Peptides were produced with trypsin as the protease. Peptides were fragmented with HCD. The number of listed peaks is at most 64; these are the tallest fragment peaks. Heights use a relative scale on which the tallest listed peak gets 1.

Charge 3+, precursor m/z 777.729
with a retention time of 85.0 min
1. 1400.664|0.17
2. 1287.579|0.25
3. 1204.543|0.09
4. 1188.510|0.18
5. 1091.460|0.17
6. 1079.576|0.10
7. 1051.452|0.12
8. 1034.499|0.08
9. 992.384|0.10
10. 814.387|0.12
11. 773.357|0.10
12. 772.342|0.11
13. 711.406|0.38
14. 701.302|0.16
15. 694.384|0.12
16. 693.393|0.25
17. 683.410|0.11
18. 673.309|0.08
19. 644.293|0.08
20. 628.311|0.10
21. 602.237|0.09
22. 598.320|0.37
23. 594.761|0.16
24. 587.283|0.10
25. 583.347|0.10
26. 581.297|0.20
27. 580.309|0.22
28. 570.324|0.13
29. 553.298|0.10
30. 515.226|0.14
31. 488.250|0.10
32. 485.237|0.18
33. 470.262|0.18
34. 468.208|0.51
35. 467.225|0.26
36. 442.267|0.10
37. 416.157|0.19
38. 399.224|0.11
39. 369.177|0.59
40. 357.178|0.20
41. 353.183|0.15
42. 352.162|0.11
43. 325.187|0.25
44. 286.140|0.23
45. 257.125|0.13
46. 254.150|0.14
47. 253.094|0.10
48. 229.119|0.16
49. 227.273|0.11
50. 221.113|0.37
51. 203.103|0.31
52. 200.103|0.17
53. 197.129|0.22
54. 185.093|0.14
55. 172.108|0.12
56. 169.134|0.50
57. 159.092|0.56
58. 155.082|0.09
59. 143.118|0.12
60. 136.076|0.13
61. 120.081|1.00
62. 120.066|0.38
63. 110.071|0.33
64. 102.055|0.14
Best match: QAGIDLLPVGDFAWYDHVLTT 0.99
PTMs: none
Elemental formula: C109H159N25O32
Calculated monoisotopic mass: 2330.1583 Da
Matched intensity: 74%
Cleavages seen: 10 of 20
Order taken from the database: Q1-A2, I4-D5, P8-D11, F12-A13, W14-D16, H17-L19
Labelled peaks: Imm-F = 120.081, internal PVGD = 369.177, Imm-W = 159.092, b5-NH3 = 468.208, internal PV-CO = 169.134, b7 = 711.406, y1 = 120.066, b6 = 598.320, y2 = 221.113, Imm-H = 110.071, y2-H2O = 203.103, b5-H2O = 467.225, b7-H2O = 693.393, internal GID = 286.140, b6-H2O = 580.309, internal PV = 197.129, b6-NH3 = 581.297, internal AGID = 357.178, internal YDH = 416.157, b5 = 485.237, b2 = 200.103, internal ID = 229.119, b4-NH3 = 353.183, y1-H2O = 102.055, internal YDHV = 515.226, internal PVG = 254.150, y5 = 570.324, Imm-Y = 136.076, b3 = 257.125, a2 = 172.108, b7-NH3 = 694.384, internal DHV = 352.162, a7 = 683.410, internal GIDL = 399.224, internal PVGDFA = 587.283, b11 = 1079.576, internal DH = 253.094, internal WYDH = 602.237, y8 = 1034.499